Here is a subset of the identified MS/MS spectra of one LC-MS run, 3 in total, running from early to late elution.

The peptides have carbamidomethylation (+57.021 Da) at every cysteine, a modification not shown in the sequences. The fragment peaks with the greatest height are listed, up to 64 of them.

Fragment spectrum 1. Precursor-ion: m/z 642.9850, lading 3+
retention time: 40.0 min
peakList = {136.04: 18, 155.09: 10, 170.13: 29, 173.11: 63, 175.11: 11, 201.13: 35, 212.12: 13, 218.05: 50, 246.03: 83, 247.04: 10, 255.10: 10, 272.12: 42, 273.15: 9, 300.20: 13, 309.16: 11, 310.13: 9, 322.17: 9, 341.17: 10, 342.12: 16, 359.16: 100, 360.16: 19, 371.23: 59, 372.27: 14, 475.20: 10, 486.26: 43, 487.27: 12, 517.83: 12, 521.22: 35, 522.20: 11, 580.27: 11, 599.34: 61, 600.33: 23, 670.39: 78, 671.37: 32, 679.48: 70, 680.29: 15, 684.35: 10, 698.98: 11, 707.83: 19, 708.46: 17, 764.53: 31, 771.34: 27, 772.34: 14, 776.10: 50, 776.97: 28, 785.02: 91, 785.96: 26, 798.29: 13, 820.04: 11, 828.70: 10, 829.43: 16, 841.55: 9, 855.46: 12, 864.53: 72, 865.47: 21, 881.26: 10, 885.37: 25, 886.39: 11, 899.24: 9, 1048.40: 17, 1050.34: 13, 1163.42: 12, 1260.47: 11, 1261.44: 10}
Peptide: NMLPGGPPDYNTALDVPR [almost certain, 99%]
Precursor mass error: +1.4 ppm | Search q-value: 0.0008 | Protein: Exostosin-2 (EXT2, Q93063) | Taxon: Homo sapiens | Observed mass: 1925.933 Da
Fragment matches: b3 (359.16) | y15^2 (785.02) | b2 (246.03) | y6 (670.39) | y12^2 (679.48) | y5 (599.34) | y3 (371.23) | a2 (218.05) | y4 (486.26) | y2 (272.12) | y6 M+1 (671.37) | y7 (771.34) | y8 (885.37) | y5 M+1 (600.33) | b3 M+1 (360.16) | y13^2 (707.83) | Y immonium (136.04) | y9 (1048.40) | b3-17 (342.12) | y7 M+1 (772.34) | y3 M+1 (372.27) | y5^2 (300.20) | y4 M+1 (487.27) | y10 (1163.42) | y11 (1260.47) | y8 M+1 (886.39) | y1 (175.11) | y13-18^2 (698.98) | y2-17 (255.10) | b3-18 (341.17) | b16^2 (828.70) | y11 M+1 (1261.44) | y16^2 (841.55)

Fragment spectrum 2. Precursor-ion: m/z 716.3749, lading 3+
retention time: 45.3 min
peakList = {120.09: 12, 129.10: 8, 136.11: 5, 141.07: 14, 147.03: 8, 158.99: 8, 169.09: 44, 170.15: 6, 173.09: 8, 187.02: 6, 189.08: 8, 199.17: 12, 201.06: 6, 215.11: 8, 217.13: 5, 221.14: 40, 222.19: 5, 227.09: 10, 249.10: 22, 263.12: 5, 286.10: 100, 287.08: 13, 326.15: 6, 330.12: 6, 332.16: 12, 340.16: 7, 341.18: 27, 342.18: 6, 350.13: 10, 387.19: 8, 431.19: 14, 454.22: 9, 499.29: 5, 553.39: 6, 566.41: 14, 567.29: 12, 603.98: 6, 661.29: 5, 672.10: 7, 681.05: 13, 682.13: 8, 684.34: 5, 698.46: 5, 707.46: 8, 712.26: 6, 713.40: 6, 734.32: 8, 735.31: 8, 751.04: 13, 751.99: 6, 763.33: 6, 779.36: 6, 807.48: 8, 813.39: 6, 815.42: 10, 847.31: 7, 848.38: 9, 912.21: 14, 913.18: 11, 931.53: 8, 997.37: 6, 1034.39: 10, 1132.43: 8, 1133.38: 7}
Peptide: TFTVTEKPEVIDASELTPAV [highly likely, 90%]
Precursor mass error: -0.8 ppm | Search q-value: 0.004 | Protein: Immunoglobulin G-binding protein G (spg, P06654) | Taxon: Streptococcus sp. | Observed mass: 2146.103 Da
Fragment matches: y3 (286.10) | a2 (221.14) | b2 (249.10) | b4-18 (431.19) | b14-18^2 (751.04) | b12^2 (681.05) | F immonium (120.09) | b3-18 (332.16) | b15-18^2 (815.42) | b3 (350.13) | b10 (1132.43) | b17^2 (931.53) | y4 (387.19) | y2 (189.08) | b7 (807.48) | b10 M+1 (1133.38) | b6-18 (661.29)

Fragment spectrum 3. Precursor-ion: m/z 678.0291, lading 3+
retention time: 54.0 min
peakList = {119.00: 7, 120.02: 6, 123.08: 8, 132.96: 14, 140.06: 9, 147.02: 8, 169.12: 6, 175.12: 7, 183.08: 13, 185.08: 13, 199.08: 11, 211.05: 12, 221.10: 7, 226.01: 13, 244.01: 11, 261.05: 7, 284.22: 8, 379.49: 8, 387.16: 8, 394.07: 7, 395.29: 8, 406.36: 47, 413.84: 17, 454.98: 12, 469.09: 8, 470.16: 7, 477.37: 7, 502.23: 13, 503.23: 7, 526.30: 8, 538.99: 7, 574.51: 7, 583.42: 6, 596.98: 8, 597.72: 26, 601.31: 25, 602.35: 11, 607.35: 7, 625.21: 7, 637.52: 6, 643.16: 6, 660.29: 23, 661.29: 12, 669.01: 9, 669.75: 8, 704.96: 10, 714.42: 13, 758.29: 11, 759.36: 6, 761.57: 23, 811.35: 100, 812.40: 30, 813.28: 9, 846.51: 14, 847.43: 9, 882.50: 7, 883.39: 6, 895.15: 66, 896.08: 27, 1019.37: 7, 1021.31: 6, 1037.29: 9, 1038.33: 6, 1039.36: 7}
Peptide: ENPAVIDFELAPIVDLVR and a sodium ion in place of a proton (+21.982 Da), position not fixed by the fragments [highly likely, 90%]
Protein: Complement component C6 (C6, P13671) | Taxon: Homo sapiens | Observed mass: 2031.065 Da
Fragment matches: y7 (811.35) | y16^2 (895.15) | y7^2 (406.36) | y7 M+1 (812.40) | y5 (601.31) | y13^2 (761.57) | b12^2 (660.29) | y15^2 (846.51) | y6 (714.42) | b2-18 (226.01) | y4 (502.23) | y5 M+1 (602.35) | b2 (244.01) | y12^2 (704.96) | b9 (1037.29) | y3 (387.16) | b9-18 (1019.37) | y1 (175.12) | b4-18 (394.07) | y8 (882.50) | b6-17 (607.35) | b9 M+1 (1038.33)

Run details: Sample species: Homo sapiens. Sample details: material: frozen kidney biopsy tissue; extract: IgG co-immunoprecipitation (protein G beads). Proteolytic enzyme: trypsin. The mass spectrometer used was Orbitrap Fusion Lumos, with HCD as the fragmentation method. Fragment masses are of low resolution, good to about 0.5 m/z.